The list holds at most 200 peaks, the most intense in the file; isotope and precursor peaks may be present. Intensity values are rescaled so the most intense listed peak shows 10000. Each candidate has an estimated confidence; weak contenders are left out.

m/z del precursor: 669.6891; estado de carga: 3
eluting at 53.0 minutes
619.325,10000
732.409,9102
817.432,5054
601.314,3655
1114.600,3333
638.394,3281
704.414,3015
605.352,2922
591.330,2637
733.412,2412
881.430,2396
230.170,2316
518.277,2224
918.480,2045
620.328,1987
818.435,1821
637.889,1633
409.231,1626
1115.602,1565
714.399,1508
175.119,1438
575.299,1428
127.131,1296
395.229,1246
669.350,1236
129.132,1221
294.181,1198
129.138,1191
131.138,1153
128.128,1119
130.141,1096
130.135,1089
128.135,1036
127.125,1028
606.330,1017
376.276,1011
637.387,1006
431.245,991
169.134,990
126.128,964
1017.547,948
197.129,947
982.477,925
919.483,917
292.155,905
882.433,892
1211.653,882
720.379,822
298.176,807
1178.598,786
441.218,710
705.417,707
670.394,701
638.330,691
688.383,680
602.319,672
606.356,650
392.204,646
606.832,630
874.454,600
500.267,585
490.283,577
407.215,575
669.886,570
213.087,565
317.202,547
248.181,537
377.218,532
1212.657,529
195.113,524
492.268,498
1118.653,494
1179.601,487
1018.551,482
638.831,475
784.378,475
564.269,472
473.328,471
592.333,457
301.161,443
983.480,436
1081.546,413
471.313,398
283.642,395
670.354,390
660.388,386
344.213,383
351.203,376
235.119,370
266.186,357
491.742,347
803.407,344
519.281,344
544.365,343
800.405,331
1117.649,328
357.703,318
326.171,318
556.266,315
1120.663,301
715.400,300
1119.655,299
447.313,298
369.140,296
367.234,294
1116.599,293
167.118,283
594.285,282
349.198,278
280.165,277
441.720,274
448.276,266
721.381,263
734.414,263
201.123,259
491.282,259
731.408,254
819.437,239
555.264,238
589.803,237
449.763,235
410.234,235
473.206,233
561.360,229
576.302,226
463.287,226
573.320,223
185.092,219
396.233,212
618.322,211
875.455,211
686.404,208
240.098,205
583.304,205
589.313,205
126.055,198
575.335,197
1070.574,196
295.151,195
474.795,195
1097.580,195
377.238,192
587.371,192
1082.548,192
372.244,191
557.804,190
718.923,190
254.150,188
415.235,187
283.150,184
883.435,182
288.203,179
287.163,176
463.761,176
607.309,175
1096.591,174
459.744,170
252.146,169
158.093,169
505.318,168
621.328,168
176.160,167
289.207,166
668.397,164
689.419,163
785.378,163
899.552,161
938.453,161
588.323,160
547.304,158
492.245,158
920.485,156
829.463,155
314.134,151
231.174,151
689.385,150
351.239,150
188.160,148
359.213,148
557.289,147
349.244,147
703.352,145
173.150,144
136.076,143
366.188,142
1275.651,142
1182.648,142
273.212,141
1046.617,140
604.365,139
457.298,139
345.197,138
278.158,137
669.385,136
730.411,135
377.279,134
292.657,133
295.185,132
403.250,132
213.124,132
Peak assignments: y1 (175.12); y3 (409.23); y4 (556.27); y6 (784.38); y7 (881.43); y7++ (441.22); y8 (982.48); y8++ (491.74); y9 (1081.55); y10 (1178.60); y10++ (589.80); y11 (1275.65); y11++ (638.33); b1 (317.20); b2 (431.25); b3 (518.28); b4 (619.33); b5 (732.41); b6 (829.46); y1-NH3 (158.09); y2-NH3 (295.15); y3-NH3 (392.20); y4-CH4SO (492.27); y5-CH4SO (605.35); y6-CH4SO (720.38); y7-CH4SO (817.43); y8-CH4SO (918.48); y8-CH4SO++ (459.74); y9-CH4SO (1017.55); y10-CH4SO (1114.60); y10-CH4SO++ (557.80); y11-CH4SO (1211.65); y11-CH4SO++ (606.33); b3-H2O (500.27); b4-H2O (601.31); b5-H2O (714.40); a2 (403.25); a3 (490.28); a4 (591.33); a5 (704.41); internal PP-CO (167.12); internal PV-CO (169.13); internal PD-CO (185.09); internal PP (195.11); internal PV (197.13); internal VT (201.12); internal PD (213.09); internal PH (235.12); internal PVT-H2O (280.17); internal PPV (294.18); internal PVT (298.18); internal TPD (314.13); internal PDL (326.17); internal PPVT (395.23); internal PDLM(ox) (473.21); internal PPVTPD (607.31); tag ion (230.17); reporter ion (126.13); reporter ion (127.13); reporter ion (127.13); reporter ion (128.13); reporter ion (128.14); reporter ion (129.13); reporter ion (129.14); reporter ion (130.14); reporter ion (130.14); reporter ion (131.14); tag ion M+1 (231.17); internal PPV M+1 (295.19); internal PPVT M+1 (396.23); y3 M+1 (410.23); y7++ M+1 (441.72); a3 M+1 (491.28); y8++ M+1 (492.25); b3 M+1 (519.28); a4 M+1 (592.33); b4-H2O M+1 (602.32); y5-CH4SO M+1 (606.36); y11-CH4SO++ M+1 (606.83); b4 M+1 (620.33); b4 M+2 (621.33); y11++ M+1 (638.83); a5 M+1 (705.42); b5-H2O M+1 (715.40); y6-CH4SO M+1 (721.38); b5 M+1 (733.41); b5 M+2 (734.41); y6 M+1 (785.38); y7-CH4SO M+1 (818.44); y7-CH4SO M+2 (819.44); y7 M+1 (882.43); y7 M+2 (883.44); y8-CH4SO M+1 (919.48); y8-CH4SO M+2 (920.49); y8 M+1 (983.48); y9-CH4SO M+1 (1018.55); y9 M+1 (1082.55); y10-CH4SO M+1 (1115.60); y10-CH4SO M+2 (1116.60); y10 M+1 (1179.60); y11-CH4SO M+1 (1212.66)
Leading candidate: (tmt)-SNSTLPPVTPDLM(ox)PHR
Posterior probability: 0.99
Not ruled out: none close
Molecular formula: C84[13C]4H144N23[15N]O27S
Share of listed intensity explained: 76%
Bond coverage: 13 of 15
Precursor neutral mass: 2006.045 Da

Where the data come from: Species: Drosophila melanogaster. The sample: run type: fraction series; strain: w1118; material: thorax (skeletal muscle), male; mixed conditions: age 1 week and 8 weeks; fraction: 14. Cleaved with trypsin. Data were collected with HCD fragmentation on Orbitrap Fusion.